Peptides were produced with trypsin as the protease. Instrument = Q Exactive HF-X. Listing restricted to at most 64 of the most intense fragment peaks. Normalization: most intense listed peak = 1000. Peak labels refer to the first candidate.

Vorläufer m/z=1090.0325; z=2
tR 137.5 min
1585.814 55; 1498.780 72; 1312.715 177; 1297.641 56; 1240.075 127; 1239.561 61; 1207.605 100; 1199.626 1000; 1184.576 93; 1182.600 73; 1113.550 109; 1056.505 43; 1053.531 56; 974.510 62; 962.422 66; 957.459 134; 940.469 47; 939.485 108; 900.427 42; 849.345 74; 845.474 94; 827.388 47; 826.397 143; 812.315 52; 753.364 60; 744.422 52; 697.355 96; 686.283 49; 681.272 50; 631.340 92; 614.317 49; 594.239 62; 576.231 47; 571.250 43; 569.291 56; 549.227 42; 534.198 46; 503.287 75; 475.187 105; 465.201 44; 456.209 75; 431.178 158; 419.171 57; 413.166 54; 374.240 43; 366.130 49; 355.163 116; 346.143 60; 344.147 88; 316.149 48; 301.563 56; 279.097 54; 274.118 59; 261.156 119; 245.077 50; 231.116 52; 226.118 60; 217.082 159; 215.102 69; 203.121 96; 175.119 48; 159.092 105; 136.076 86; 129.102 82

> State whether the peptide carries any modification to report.
No.

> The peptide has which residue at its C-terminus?
Lysine, K.

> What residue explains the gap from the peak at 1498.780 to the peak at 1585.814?
The two peaks differ by 87.034; this matches serine (S), residue mass 87.032.

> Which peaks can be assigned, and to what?
y_2 +NK (261.156); y_3 +I (374.240); y_4 +E (503.287); y_5 +Q (631.340); y_6 +L (744.422); y_7 +T (845.474); y_8 +E (974.510); y_10 +PQ (1199.626); y_11 +L (1312.715); y_12 +W (1498.780); y_13 +S (1585.814); b_2 +TD (217.082); b_3 +V (316.149); b_4 +D (431.178); b_5 +Y (594.239); b_6 +S (681.272); y_1-H2O (129.102); y_5-NH3 (614.317); y_10-NH3 (1182.600); b_4-H2O (413.166); b_5-H2O (576.231); b_7-H2O (849.345); b_8-H2O (962.422); internal-DV (215.102); internal-PQ (226.118); internal-SW (274.118); internal-DY (279.097); internal-PQE (355.163); internal-DYS (366.130); internal-PQET (456.209); internal-VDYS (465.201); internal-PQETL (569.291); internal-PQETLQ (697.355); Imm-Y (136.076); Imm-W (159.092)

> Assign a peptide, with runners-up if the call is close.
{"TDVDYSWLPQETLQEINK": "99%"}

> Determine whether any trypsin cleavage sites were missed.
Missed sites: 0.

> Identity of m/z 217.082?
That peak, m/z 217.082, is b_2: the first 2 residues (TD), charge 1+.

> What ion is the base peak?
You are looking at y_10 at m/z 1199.626, which corresponds to the last 10 residues (PQETLQEINK), charge 1+.